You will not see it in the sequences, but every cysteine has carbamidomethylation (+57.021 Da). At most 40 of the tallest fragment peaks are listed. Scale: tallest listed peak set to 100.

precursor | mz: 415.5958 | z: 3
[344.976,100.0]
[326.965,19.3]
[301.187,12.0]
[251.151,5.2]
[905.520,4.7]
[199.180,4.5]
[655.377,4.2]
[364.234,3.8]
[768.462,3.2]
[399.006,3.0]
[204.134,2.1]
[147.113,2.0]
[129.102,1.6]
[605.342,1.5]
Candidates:
1. IILHLGPSLPGK (99%)
PTMs: none
Elemental formula: C59H101N15O14
Precursor mass error: +0.3 ppm
Intensity explained: 23%
Backbone bonds with an ion: 6 of 11
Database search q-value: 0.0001
Protein: Vacuolar protein-sorting-associated protein 36 (LOC113508447, A0A7E5X299)
Measured neutral mass: 1243.766 Da
Order taken from the database: G6-L9
Annotated peaks: 147.113 [y1]; 204.134 [y2]; 301.187 [y3]; 655.377 [y7]; 768.462 [y8]; 905.520 [y9]; 129.102 [y1-H2O]; 199.180 [a2]; 364.234 [internal ILH]

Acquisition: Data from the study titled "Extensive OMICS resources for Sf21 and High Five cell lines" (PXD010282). Species in the dataset: Spodoptera frugiperda and Trichoplusia ni. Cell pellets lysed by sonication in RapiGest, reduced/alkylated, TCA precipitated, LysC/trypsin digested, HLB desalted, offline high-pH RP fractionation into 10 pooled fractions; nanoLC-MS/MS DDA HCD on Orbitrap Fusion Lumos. Recorded for this sample: strain: High Five; material: cells; extract: tryptic peptides, high pH reversed-phase prefractionated; method: MaxQuant Andromeda peak list, HCD FTMS. Protease: trypsin. Charge deconvolution was applied to those fragments whose charge was readable.